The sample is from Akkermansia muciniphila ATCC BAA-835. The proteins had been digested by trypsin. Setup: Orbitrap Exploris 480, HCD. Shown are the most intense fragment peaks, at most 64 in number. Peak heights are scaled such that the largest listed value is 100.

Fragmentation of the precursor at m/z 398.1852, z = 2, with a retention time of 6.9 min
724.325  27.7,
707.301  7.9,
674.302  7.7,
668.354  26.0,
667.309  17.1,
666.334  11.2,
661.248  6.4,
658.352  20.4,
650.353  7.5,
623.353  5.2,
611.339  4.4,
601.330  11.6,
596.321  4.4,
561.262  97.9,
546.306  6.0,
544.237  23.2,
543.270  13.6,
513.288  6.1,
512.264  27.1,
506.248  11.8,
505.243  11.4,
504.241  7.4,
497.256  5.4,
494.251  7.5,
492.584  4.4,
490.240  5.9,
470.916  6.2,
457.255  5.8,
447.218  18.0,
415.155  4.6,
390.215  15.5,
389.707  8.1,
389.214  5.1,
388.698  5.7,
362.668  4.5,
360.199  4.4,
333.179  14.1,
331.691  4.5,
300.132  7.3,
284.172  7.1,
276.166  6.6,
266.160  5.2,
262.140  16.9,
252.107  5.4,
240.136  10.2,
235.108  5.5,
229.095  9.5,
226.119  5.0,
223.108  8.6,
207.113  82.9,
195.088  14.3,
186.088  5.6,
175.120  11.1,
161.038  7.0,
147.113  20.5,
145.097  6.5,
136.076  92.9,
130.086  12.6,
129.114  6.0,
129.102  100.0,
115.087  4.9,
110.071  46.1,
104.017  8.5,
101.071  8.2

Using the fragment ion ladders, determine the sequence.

From precursor m/z 398.1852 and charge 2+, the neutral mass comes to 794.356 Da.

y-ion ladder, read starting at the C-terminus, from H2O plus a proton (19.018):
y1 147.113: +128.095 = K
y2 262.140: +115.027 = D
y3 333.179: +71.039 = A
y4 447.218: +114.039 = N
y5 561.262: +114.044 = N
y6 724.325: +163.063 = Y
Spacing between the final y ion and MH+: 71.04 = A

Matched to AYNNADK, 794.356 Da calc.

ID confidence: 99%
Peak labels: 147.11 [y1] | 262.14 [y2] | 333.18 [y3] | 447.22 [y4] | 561.26 [y5] | 724.33 [y6] | 362.67 [y6^2+] | 235.11 [b2] | 129.10 [y1-H2O] | 130.09 [y1-NH3] | 544.24 [y5-NH3] | 707.30 [y6-NH3] | 207.11 [a2] | 186.09 [int NA] | 229.10 [int NN] | 300.13 [int NNA] | 415.16 [int NNAD] | 136.08 [immonium Y]